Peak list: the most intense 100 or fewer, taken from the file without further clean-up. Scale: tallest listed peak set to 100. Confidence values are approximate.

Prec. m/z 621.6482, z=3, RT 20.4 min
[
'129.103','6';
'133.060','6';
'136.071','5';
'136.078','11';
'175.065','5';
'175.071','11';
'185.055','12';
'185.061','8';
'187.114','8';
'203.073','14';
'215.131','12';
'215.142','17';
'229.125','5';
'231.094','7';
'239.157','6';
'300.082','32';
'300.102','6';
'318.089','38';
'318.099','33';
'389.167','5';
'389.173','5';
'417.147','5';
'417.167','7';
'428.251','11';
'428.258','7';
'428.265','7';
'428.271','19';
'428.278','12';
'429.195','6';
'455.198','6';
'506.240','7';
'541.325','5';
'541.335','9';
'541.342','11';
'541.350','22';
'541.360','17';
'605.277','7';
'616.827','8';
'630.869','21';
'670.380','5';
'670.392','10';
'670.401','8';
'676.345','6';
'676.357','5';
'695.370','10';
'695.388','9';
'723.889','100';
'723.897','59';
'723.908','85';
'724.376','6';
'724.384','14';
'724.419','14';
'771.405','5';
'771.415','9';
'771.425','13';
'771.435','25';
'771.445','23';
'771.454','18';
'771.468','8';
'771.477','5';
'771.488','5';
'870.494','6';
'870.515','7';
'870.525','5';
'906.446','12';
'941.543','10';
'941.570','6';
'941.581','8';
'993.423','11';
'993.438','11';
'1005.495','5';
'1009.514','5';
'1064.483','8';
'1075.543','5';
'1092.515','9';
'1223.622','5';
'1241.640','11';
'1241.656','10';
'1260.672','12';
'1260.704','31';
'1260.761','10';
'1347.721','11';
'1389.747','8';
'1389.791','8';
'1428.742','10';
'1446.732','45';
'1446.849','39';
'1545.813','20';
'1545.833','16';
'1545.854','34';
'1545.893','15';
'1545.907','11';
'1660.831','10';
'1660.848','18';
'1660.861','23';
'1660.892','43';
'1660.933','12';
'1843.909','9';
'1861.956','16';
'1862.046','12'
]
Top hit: DSDVGEYRAVTELGRPV
Est. probability: 0.99
PTMs: none | Chemical formula: C79H127N23O29 | Calculated mass: 1861.9170 Da | Taxon: Homo sapiens
Peak annotations: 723.889 [y13²⁺]; 1446.732 [y13]; 318.089 [b3]; 300.082 [b3-H2O]; 1260.704 [y11]; 771.435 [y7]; 1660.861 [y15]; 630.869 [y11²⁺]; 215.142 [y2]; 1545.833 [y14]; 203.073 [b2]; 185.055 [b2-H2O]; 993.423 [b9]; 175.071 [a2]; 136.078 [imm(Y)]; 541.342 [y5]; 1428.742 [y13-H2O]; 941.543 [y9]; 670.392 [y6]; 695.370 [y12²⁺]; 1092.515 [b10]; 1389.747 [y12]; 506.240 [int(GEYR)]; 428.258 [int(RAVT)]; 428.265 [y4]; 417.167 [b4]; 870.494 [y8]; 389.167 [a4]

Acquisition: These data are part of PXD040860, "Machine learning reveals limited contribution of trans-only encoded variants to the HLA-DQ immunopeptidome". organism=Homo sapiens. Sample details: run type: fraction series; strain: IHW09075; material: HLA-homozygous B lymphoblastoid cells; medium: RPMI with 15% fetal bovine serum and sodium pyruvate; extract: HLA-DQ-bound peptides (SPVL3 antibody affinity eluate); fraction: RP-HPLC fraction 21. Enzyme field: none; sample not digested. Measured on TripleTOF 5600.